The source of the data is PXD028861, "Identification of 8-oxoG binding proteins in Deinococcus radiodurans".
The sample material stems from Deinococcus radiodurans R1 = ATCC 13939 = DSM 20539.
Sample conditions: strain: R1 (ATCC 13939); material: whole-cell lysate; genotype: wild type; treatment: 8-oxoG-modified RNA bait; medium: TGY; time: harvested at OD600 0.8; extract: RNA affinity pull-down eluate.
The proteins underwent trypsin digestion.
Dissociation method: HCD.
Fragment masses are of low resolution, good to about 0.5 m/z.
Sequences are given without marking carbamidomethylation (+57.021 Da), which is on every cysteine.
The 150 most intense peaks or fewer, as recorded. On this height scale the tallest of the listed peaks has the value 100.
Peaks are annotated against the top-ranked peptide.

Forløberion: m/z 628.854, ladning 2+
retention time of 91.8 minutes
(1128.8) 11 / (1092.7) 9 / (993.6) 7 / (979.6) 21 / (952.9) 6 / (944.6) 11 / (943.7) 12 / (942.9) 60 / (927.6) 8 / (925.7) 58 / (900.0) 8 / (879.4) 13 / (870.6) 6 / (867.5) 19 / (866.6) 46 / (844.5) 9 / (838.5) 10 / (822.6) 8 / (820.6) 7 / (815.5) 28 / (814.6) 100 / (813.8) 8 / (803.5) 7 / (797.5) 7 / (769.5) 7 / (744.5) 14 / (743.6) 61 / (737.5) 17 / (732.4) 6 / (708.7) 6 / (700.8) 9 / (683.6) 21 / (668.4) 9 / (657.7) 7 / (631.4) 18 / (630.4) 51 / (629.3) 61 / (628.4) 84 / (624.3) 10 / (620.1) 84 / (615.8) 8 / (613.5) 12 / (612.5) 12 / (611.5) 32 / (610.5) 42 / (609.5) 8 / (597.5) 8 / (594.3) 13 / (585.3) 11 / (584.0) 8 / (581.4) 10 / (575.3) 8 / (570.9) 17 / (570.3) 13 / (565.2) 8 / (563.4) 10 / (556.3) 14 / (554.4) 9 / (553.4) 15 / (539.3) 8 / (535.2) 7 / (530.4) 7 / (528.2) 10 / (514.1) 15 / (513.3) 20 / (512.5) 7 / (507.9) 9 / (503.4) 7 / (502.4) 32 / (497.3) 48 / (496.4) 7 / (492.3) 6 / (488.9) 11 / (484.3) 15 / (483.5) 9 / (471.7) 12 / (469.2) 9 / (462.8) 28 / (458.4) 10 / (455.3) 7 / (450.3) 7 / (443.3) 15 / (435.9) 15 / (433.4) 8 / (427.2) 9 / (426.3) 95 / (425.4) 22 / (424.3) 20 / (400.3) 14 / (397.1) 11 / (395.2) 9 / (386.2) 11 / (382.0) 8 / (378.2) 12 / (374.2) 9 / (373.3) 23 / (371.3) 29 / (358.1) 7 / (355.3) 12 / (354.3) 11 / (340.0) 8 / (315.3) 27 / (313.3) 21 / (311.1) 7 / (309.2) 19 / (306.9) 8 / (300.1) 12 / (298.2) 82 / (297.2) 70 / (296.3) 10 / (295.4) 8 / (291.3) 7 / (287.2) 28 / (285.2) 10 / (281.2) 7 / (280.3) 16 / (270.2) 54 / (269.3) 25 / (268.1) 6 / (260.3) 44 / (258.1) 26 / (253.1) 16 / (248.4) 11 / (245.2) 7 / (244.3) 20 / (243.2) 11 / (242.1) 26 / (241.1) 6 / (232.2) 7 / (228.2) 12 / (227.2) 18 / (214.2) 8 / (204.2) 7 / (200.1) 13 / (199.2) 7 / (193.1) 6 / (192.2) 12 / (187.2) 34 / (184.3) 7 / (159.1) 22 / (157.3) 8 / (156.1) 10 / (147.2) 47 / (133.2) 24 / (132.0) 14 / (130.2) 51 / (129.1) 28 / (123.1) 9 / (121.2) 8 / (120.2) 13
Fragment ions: 147.2 (y1) | 260.3 (y2) | 373.3 (y3) | 502.4 (y4) | 743.6 (y6) | 814.6 (y7) | 1128.8 (y9) | 315.3 (b2) | 443.3 (b3) | 129.1 (y1-H2O) | 130.2 (y1-NH3) | 355.3 (y3-H2O) | 797.5 (y7-NH3) | 297.2 (b2-H2O) | 298.2 (b2-NH3) | 425.4 (b3-H2O) | 426.3 (b3-NH3) | 496.4 (b4-H2O) | 497.3 (b4-NH3) | 737.5 (b6-H2O) | 979.6 (b8-H2O) | 287.2 (a2) | 620.1 (p-H2O++) | 159.1 (W immonium) | 427.2 (b3-NH3 M+1) | 503.4 (y4 M+1) | 744.5 (y6 M+1) | 815.5 (y7 M+1)
Likeliest peptide: QWQAIQELLK (99%)
Modified residues: none
Formula: C58H93N15O16
Monoisotopic mass: 1255.6925 Da
Bond coverage: 8 of 9
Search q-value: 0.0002
From protein: Nitroreductase domain-containing protein (DR_1271, Q9RUW0)
Position in protein: 201-210
Taxon: Deinococcus radiodurans
Residues the ladder does not order: I5-Q6